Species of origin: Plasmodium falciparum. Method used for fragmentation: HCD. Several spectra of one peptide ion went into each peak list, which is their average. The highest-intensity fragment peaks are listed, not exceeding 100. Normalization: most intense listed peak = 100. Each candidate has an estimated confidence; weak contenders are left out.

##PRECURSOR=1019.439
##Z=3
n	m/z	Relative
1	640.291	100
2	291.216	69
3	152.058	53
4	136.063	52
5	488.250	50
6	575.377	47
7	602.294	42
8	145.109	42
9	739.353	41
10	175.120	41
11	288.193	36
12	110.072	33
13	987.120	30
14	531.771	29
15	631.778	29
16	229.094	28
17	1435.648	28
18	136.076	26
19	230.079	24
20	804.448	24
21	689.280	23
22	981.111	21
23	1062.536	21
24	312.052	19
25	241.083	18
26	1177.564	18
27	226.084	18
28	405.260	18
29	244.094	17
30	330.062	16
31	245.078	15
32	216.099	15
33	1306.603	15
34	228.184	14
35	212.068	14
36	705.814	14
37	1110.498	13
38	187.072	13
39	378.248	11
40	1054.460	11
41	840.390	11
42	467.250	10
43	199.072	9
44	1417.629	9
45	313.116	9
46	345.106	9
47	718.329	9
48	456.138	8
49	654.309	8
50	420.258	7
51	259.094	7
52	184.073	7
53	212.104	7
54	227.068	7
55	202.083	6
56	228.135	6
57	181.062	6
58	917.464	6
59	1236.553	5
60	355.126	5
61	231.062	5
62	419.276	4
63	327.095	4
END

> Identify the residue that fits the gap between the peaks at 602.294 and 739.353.
The peaks are 137.059 apart, matching histidine (H) with residue mass 137.059.

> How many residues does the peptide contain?
It contains 22 residues.

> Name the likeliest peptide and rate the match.
(itraq4)-VEDNHLT(ph)DNDMIEEDEENDQK(itraq4)R
ID confidence: firm

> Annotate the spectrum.
Imm-H 110.072; cleaved tag 145.109; y1 175.120; internal-DN-28 202.083; internal-EN-28 216.099; internal-EN-18 226.084; internal-ED-18 227.068; internal-DN 230.079; internal-EE-18 241.083; internal-EN 244.094; internal-ED 245.078; internal-EE 259.094; y3^2 288.193; internal-DND 345.106; y6^2 467.250; b3 488.250; y7^2 531.771; y3 575.377; b4 602.294; b10-98^2 640.291; b10^2 689.280; b11-98^2 705.814; y10^2 718.329; b5 739.353; y5 804.448; y12^2 840.390; y7 1062.536; y17-98^2 1110.498; y8 1177.564; y9 1306.603; y10-18 1417.629; y10 1435.648

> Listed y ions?
y1, y3, y5, y6, y7, y8, y9, y10 and y12.

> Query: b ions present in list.
b3, b4, b5 and b10.

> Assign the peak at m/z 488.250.
Ion: b3. m/z: 488.250. Corresponds to the first 3 residues (VED), charge 1+.